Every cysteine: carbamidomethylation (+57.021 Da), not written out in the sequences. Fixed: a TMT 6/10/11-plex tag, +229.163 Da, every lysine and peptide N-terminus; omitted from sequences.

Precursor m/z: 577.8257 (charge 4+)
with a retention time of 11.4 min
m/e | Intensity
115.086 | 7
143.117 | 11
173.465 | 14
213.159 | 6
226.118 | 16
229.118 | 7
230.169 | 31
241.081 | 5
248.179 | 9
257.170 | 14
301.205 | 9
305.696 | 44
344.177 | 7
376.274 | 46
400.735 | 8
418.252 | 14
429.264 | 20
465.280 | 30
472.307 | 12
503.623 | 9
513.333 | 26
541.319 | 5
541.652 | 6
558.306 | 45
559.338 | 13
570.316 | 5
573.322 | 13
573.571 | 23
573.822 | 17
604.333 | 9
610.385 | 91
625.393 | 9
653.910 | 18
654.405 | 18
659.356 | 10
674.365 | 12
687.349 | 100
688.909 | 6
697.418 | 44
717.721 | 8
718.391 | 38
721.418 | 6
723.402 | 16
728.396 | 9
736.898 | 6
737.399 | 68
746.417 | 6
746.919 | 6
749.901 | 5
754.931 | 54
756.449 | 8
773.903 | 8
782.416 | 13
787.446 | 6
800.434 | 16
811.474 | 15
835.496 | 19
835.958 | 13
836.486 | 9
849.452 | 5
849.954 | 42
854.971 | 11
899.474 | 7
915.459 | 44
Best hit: AQEELDSGGKPQPHK, 0.99
Modified residues: only the fixed ones; Monoisotopic mass: 2307.2791 Da; Precursor error: -2.4 ppm; Bonds covered: 11 of 14; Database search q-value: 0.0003; Organism: Chaetomium thermophilum; Order not shown by the fragments: S7-G8, G9-K10, P11-Q12
Peak annotations: 376.274 (y1), 513.333 (y2), 257.170 (y2^2+), 610.385 (y3), 305.696 (y3^2+), 835.496 (y5), 418.252 (y5^2+), 625.393 (y7^2+), 697.418 (y9^2+), 465.280 (y9^3+), 754.931 (y10^2+), 503.623 (y10^3+), 811.474 (y11^2+), 541.319 (y11^3+), 301.205 (b1), 429.264 (b2), 558.306 (b3), 687.349 (b4), 800.434 (b5), 915.459 (b6), 737.399 (b10^2+), 849.954 (b12^2+), 721.418 (y4-NH3), 688.909 (y9-NH3^2+), 746.417 (y10-NH3^2+), 782.416 (b5-H2O), 728.396 (b10-H2O^2+), 659.356 (a4), 573.322 (prec-H2O^4+), 573.571 (prec-NH3^4+), 226.118 (int. PQ), 229.118 (int. LD), 472.307 (int. GGK), 559.338 (int. SGGK), 230.169 (cleaved tag), 541.652 (y11^3+ isotope), 573.822 (prec-NH3^4+ isotope), 746.919 (y10-NH3^2+ isotope)

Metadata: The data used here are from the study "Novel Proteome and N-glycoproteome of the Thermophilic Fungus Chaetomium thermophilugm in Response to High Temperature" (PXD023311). Sample from Thermochaetoides thermophila. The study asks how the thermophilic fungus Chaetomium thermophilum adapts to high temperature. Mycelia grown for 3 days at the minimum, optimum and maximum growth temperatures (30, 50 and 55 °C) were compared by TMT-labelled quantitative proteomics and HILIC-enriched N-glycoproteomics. Sample conditions: strain: CGMCC 3.17990; material: mycelium; medium: CCM medium; time: 3 days growth; temperature: 30, 50 and 55 °C mixed in one TMT set; fraction: 12. Digested with trypsin. Instrument: Q Exactive Plus (fragmentation by HCD).